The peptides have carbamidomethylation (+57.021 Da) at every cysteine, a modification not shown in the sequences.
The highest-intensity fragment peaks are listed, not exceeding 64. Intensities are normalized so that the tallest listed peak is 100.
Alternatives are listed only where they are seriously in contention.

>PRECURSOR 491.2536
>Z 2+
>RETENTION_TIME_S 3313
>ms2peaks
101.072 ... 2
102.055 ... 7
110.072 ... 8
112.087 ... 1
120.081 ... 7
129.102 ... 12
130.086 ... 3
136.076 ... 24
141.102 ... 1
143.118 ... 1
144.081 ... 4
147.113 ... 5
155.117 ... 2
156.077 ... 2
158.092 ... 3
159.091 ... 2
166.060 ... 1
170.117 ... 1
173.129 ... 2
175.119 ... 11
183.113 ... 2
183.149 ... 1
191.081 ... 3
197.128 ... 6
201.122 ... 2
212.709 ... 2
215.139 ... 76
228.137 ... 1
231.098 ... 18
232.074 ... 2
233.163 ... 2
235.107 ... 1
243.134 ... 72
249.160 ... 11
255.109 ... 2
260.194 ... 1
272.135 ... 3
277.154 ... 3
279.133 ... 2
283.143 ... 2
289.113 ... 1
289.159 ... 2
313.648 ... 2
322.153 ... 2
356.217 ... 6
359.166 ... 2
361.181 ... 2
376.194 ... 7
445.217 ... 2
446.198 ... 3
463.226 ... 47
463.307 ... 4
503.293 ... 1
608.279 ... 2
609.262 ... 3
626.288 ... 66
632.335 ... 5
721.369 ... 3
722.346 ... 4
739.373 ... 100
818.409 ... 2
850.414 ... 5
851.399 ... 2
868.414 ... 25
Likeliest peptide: LELYSSNR
Est. probability: 99%
Mods: none; Calculated mass: 980.4927 Da; Precursor error: -0.1 ppm; Share of listed intensity explained: 80%; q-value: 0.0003; From protein: Transmembrane 9 superfamily member 4 (Tm9sf4, Q8BH24); Position in protein: 144-151; Observed mass: 980.493 Da; Stretches of unproven order: none
Fragment ions:
immonium E: 102.055
immonium R-NH3: 112.087
immonium Y: 136.076
y1-NH3: 158.092
y1: 175.119
a2: 215.139
b2: 243.134
internal-LY-CO: 249.160
y2-NH3: 272.135
internal-LY: 277.154
internal-SSN: 289.113
y2: 289.159
y5++: 313.648
b3: 356.217
y3-NH3: 359.166
y6-H2O++: 361.181
y3: 376.194
y4-H2O: 445.217
y4-NH3: 446.198
y4: 463.226
y5-H2O: 608.279
y5-NH3: 609.262
y5: 626.288
y6-H2O: 721.369
y6-NH3: 722.346
y6: 739.373
y7: 868.414

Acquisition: The biological source of the sample is Mus musculus. Membrane preparations extracted with 100 mM Na2CO3 pH 11, pellets solubilized in ComplexioLyte91, short SDS-PAGE, in-gel tryptic digestion; nanoLC C18 reversed-phase, LTQ Orbitrap XL (also Q Exactive HF-X), label-free quantification. Conditions of this sample: genotype: wild type; material: heart; extract: integral membrane fraction (carbonate-extracted); time: adult. The peptides result from digestion with trypsin.